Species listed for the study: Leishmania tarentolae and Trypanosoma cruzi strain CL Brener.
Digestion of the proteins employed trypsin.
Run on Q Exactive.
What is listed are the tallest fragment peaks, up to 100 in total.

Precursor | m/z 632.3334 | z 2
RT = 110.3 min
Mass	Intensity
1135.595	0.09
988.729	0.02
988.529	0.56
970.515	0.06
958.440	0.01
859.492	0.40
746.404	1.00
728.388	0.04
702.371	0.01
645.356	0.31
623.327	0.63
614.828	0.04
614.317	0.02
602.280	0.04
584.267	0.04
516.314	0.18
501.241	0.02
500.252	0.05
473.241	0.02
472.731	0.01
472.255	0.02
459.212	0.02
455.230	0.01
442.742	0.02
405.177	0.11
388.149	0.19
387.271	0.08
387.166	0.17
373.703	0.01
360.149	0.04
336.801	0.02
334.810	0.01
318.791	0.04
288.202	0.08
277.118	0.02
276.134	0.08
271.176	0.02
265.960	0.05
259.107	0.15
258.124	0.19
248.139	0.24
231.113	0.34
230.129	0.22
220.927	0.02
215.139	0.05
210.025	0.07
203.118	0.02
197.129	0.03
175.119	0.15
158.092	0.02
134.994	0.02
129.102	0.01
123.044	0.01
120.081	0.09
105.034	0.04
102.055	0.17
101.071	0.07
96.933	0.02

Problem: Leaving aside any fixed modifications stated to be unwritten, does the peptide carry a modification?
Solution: No, none to report.

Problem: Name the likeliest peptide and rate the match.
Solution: QFEITEEVLR (99%)

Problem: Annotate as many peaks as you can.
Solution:
y1	175.119
y2	288.202
y3	387.271
y4	516.314
y5	645.356
y6	746.404
y6^2	373.703
y7	859.492
y8	988.529
y9	1135.595
b2	276.134
b3	405.177
y1-NH3	158.092
y2-NH3	271.176
y6-H2O	728.388
y8-H2O	970.515
b2-H2O	258.124
b2-NH3	259.107
b3-H2O	387.166
b3-NH3	388.149
b4-H2O	500.252
b5-NH3	602.280
a1	101.071
a2	248.139
parent-H2O^2	623.327
internal IT-H2O	197.129
internal IT	215.139
internal FE	277.118
imm(E)	102.055
imm(F)	120.081

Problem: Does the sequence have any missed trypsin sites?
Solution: Count: 0.